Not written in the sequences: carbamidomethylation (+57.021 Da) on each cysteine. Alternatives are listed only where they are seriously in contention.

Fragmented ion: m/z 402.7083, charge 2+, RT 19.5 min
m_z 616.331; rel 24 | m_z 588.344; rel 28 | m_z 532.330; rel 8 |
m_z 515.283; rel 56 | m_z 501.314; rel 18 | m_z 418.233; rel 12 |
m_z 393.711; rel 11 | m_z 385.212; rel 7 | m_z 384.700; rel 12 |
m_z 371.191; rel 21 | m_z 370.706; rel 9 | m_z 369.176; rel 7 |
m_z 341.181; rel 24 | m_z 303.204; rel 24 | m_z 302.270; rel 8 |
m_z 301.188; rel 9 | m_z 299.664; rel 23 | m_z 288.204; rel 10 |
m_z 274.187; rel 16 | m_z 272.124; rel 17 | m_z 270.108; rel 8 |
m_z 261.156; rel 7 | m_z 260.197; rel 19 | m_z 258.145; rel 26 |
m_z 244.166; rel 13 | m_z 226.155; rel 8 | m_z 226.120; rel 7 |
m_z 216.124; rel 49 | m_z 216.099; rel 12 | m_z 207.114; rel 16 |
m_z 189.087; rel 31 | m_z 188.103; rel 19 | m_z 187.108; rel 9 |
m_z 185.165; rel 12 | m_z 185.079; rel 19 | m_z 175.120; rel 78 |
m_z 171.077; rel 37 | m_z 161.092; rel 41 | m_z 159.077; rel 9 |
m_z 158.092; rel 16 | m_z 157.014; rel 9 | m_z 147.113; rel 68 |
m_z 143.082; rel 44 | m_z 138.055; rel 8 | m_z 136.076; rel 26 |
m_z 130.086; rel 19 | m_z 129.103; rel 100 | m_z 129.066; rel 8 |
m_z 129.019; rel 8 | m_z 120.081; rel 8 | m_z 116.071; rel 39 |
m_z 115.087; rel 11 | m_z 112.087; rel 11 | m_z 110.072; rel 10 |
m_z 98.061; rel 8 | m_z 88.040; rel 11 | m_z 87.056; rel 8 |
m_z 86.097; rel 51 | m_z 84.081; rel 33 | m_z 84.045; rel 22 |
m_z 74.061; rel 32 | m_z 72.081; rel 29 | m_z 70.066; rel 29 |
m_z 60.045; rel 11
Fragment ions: y1 147.113, y3 303.204, y4 418.233, y5 515.283, y5++ 258.145, y6 616.331, b2 189.087, y1-H2O 129.103, y1-NH3 130.086, y6-H2O++ 299.664, b2-H2O 171.077, b3-H2O 272.124, b4-H2O 369.176, a1 60.045, a2 161.092, PDG internal 270.108, P immonium 70.066, V immonium 72.081, T immonium 74.061, K-NH3 immonium 84.081, D immonium 88.040
Shortlist: {"STTPDGVK": "99%"}
Modifications: none | Formula: C33H57N9O14 | Theoretical neutral mass: 803.4025 Da | Precursor mass error: -0.6 ppm | Bond coverage: 5 of 7 | Protein: Glucose-methanol-choline oxidoreductase N-terminal domain-containing protein (Esi_0003_0214, D7FW40) | Protein's organism: Ectocarpus siliculosus | Order taken from the database: S1-T2, G6-V7

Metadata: Taxon: Ectocarpus siliculosus. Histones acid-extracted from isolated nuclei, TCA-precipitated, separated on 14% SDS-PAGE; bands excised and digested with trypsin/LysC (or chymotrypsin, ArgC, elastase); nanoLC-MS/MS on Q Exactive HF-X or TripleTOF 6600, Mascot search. Recorded for this sample: strain: Ec32; material: histones from isolated nuclei; extract: acid-extracted histones, SDS-PAGE gel band, protease digest. The proteins underwent trypsin digestion. Recorded with HCD fragmentation (instrument: Q Exactive HF-X).